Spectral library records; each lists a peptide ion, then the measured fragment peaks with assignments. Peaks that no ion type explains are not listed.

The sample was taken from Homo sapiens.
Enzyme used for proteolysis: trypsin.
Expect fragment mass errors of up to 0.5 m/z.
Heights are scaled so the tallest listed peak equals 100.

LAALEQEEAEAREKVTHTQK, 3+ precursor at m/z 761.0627
#1 (185.1 100.0) "b2"
#2 (956.9 76.3) "y16(2+)"
#3 (256.2 75.3) "b3"
#4 (157.1 61.5) "a2"
#5 (1049.5 59.8) "y18(2+)"
#6 (892.4 48.1) "y15(2+)"
#7 (1014.0 46.4) "y17(2+)"
#8 (828.4 31.5) "y14(2+)"
#9 (884.4 26.1) "b8"
#10 (699.4 20.2) "y12(2+)"
#11 (1084.5 16.1) "b10"
#12 (341.3 14.8) "a4"
#13 (376.2 14.0) "y3"
#14 (614.3 13.7) "y5"
Certainty: 0.99